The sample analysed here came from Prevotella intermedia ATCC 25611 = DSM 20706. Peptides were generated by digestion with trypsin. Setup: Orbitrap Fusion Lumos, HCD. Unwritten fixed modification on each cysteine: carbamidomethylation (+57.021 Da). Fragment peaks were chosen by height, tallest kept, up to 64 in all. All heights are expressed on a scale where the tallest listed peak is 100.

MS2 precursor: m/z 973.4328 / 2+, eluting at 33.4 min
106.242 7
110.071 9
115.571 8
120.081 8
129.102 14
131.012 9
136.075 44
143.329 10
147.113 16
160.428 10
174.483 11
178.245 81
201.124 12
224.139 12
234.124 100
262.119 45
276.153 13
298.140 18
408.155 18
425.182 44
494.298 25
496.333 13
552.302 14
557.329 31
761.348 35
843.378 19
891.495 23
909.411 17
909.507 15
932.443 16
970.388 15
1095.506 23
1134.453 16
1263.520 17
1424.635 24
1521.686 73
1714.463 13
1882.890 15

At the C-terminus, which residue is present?
That is lysine (K).

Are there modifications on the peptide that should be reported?
Modifications to report: none.

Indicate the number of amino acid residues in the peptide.
The peptide is 15 residues long.

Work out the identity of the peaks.
| m/z | ion |
|---|---|
| 147.113 | y(1) +K |
| 276.153 | y(2) +E |
| 552.302 | y(4) +YL |
| 932.443 | y(7) +HQD |
| 1095.506 | y(8) +Y |
| 1424.635 | y(11) +AEE |
| 1521.686 | y(12) +P |
| 761.348 | y(12)^2+ |
| 262.119 | b(2) +NF |
| 425.182 | b(3) +Y |
| 129.102 | y(1)-H2O |
| 408.155 | b(3)-NH3 |
| 1134.453 | b(9)-NH3 |
| 234.124 | a(2) |
| 298.140 | PAE internal |
| 110.071 | imm. H |
| 120.081 | imm. F |
| 136.075 | imm. Y |

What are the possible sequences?
NFYPAEEYHQDYLEK, 0.99

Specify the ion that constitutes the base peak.
The ion at m/z 234.124 is a(2), corresponding to the first 2 residues (NF), charge 1+, minus CO.